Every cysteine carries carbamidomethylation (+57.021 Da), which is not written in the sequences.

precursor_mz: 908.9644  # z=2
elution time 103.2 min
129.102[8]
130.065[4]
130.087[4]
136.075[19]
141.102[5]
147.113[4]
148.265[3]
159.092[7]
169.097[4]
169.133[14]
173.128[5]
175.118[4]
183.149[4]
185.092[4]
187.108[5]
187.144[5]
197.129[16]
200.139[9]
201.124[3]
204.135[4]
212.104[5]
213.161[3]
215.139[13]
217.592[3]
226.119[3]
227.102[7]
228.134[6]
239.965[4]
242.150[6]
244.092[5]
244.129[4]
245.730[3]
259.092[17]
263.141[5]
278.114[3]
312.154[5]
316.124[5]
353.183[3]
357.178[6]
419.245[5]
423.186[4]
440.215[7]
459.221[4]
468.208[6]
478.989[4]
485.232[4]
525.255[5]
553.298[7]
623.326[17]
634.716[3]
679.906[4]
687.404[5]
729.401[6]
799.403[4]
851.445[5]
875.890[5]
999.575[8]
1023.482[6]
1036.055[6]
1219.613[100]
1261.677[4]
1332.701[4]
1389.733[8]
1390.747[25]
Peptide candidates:
1. LNEAGLPVGDLDGFRPF	99%
Modifications: none
Calculated mass: 1815.9155 Da
Error: -0.7 ppm
Explained intensity: 38%
Bonds covered: 10 of 16
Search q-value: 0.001
From protein: Dynein regulatory complex (GL50803_0016540, A8BXJ7)
Species: Giardia intestinalis
Observed mass: 1815.914 Da
Cleavage: one end was not made by the enzyme
Residues whose order the peaks leave open: L1-N2, P7-V8, G9-D10, L11-D12, G13-F14, P16-F17
Explained peaks: 1219.61 (y11) | 623.33 (y5) | 200.14 (a2) | 1389.73 (y13) | 357.18 (b3) | 242.15 (internal AGL) | 468.21 (b5-NH3) | 228.13 (b2) | 1023.48 (y9) | 419.25 (y3) | 263.14 (y2) | 851.45 (y7) | 1332.70 (y12) | 485.23 (b5)

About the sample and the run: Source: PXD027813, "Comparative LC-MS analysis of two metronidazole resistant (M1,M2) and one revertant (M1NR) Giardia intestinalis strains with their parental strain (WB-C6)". Sample organism: Giardia lamblia ATCC 50803. The sample: material: trophozoite cells; medium: TYI-S-33; strain: WB-C6; genotype: parental, metronidazole sensitive. Peptides were generated by digestion with trypsin. Instrument: Q Exactive Plus (fragmentation by HCD).